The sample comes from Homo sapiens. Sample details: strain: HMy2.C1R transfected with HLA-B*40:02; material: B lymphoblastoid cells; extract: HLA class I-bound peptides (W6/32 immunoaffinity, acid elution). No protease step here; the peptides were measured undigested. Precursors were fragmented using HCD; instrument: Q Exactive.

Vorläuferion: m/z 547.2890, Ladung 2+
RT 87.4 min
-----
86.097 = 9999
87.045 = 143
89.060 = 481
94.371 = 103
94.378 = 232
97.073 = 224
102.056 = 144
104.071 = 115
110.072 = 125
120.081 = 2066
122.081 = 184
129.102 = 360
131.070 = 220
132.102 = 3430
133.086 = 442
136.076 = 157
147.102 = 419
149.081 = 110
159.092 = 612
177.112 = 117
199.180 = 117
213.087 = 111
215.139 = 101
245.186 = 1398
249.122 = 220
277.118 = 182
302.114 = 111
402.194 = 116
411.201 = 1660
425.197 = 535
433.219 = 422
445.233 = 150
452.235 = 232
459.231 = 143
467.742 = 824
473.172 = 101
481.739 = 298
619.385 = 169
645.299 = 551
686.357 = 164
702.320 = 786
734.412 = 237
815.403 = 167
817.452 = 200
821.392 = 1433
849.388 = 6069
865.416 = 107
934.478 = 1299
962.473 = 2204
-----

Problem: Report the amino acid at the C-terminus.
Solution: Leucine or isoleucine [L/I].

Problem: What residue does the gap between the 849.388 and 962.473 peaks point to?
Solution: Between the peaks lies a gap of 113.085, matching leucine or isoleucine (L/I), for which the residue mass is 113.084.

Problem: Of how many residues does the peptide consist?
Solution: A total of 9 residues.

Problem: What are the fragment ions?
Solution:
132.102  y1 +L
245.186  y2 +L
817.452  y7
277.118  b2 +FE
433.219  b3 +R
645.299  b5 +PD
702.320  b6 +G
849.388  b7 +F
425.197  b7(2+)
962.473  b8 +L
481.739  b8(2+)
249.122  a2
821.392  a7
934.478  a8
213.087  int PD
86.097  L/I immonium
102.056  E immonium
120.081  F immonium

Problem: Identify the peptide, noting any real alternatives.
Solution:
  FERPDGFLL: secure, 99%

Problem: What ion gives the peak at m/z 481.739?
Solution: That peak, m/z 481.739, is b8(2+): the first 8 residues (FERPDGFL), charge 2+.

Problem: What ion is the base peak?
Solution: The peak at m/z 86.097 is assigned to L/I immonium, which represents the immonium ion of leucine or isoleucine.

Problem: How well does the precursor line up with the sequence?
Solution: Expected m/z 547.2875; deviation +2.8 ppm.

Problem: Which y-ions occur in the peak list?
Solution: y1, y2 and y7.